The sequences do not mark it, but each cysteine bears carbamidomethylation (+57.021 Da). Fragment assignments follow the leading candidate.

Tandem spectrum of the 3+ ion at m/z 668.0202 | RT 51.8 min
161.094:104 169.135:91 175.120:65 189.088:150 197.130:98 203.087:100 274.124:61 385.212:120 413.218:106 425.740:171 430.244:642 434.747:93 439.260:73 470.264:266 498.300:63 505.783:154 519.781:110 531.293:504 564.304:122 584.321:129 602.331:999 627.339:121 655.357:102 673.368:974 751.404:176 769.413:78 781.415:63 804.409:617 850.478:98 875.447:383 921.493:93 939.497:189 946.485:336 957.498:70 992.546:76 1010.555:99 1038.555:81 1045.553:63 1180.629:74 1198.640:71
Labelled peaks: 161.094 (a2); 169.135 (internal PV-CO); 175.120 (y1); 189.088 (b2); 197.130 (internal PV); 203.087 (internal AM); 274.124 (internal AAM); 385.212 (b4); 413.218 (y4-NH3); 430.244 (y4); 439.260 (internal PVLE); 498.300 (b5); 531.293 (y5); 584.321 (y6-H2O); 602.331 (y6); 627.339 (b6); 655.357 (y7-H2O); 673.368 (y7); 781.415 (b8-H2O); 804.409 (y8); 875.447 (y9); 946.485 (y10); 957.498 (b10); 1038.555 (b11-H2O); 1045.553 (y11); 1180.629 (b13-H2O); 1198.640 (b13)
Likeliest peptide: TSPVLETAGTVAAMAATPSAR
Confidence in the match: very strong, 99%
PTMs: none; Chemical formula: C84H144N24O30S; Matched intensity: 78%; Bonds covered: 13 of 20; Organism: Homo sapiens; Measured neutral mass: 2001.039 Da; Order taken from the database: T1-S2, P3-V4, T7-T10, P18-A20

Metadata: The sample was obtained from Homo sapiens. The data were collected using HCD fragmentation.